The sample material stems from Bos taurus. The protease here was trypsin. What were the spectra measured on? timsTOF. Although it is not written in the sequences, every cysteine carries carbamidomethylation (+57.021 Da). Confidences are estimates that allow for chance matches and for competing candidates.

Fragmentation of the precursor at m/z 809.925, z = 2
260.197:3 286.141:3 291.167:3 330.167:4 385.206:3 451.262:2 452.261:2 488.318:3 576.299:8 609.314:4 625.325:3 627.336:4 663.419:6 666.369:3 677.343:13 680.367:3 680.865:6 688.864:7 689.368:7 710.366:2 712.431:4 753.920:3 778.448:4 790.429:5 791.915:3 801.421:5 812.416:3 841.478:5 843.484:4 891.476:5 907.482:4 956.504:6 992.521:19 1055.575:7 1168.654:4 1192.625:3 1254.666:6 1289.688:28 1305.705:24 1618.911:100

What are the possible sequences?
LESPTVTTLTPTSSGK
Chance of being right: 0.99

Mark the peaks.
{"internal-SPT": 286.141, "y3": 291.167, "b3": 330.167, "internal-SPTV": 385.206, "y6": 576.299, "b6-H2O": 609.314, "b6": 627.336, "y7": 677.343, "y14++": 688.864, "y14++ iso1": 689.368, "b7-H2O": 710.366, "y8": 790.429, "p-NH3++": 801.421, "y9": 891.476, "y10": 992.521, "y12": 1192.625, "y13": 1289.688}

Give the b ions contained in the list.
b3 and b6.

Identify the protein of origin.
Pyrroline-5-carboxylate reductase 2 (PYCR2, Q17QJ7), residues 292 to 307.

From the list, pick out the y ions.
y3, y6, y7, y8, y9, y10, y12, y13 and y14.